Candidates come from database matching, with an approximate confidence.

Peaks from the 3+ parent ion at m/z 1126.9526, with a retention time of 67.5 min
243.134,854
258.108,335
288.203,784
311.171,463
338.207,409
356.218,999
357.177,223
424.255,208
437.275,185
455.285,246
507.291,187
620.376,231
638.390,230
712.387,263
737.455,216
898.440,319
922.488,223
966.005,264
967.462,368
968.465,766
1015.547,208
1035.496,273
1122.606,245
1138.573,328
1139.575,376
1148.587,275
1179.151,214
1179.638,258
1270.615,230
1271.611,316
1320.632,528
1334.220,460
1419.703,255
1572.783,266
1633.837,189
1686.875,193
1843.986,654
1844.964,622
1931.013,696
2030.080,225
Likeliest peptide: EILVQEPNVLTLVSPITLVGDIHGQFYDLR 0.99
PTMs: none
Formula: C155H248N38O46
Matched intensity: 70%
Bond coverage: 16 of 29
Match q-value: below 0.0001
Protein match: Serine/threonine-protein phosphatase (QR46_3892, A0A132NQ17)
Location: 78-107
Order not fixed by the main ion series: E1-I2, Q5-E6, P7-V9, T11-L12, P15-I16, T17-L18, G20-D21, G24-D28, L29-R30
Fragment assignments:
243.134: b2
258.108: int QE
288.203: y2
311.171: int PNV
338.207: b3-18
356.218: b3
357.177: int VQE
424.255: int PNVL
437.275: b4-18
455.285: b4
638.390: int PNVLTL
712.387: b6
898.440: y7
922.488: y16^2
966.005: y17^2
1015.547: y18^2
1035.496: y8
1122.606: y20^2
1148.587: y9
1179.151: y21^2
1320.632: y11
1334.220: y24^2
1419.703: y12
1633.837: y14
1843.986: y16
1931.013: y17
2030.080: y18

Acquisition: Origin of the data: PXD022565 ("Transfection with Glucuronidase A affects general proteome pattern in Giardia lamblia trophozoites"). The sample was obtained from Giardia duodenalis assemblage B. Sample details: strain: WBC6; material: trophozoites; genotype: wild type (untransfected); medium: modified TYI-S-33. Cleavage enzyme: trypsin. These are HCD spectra acquired on Q Exactive HF.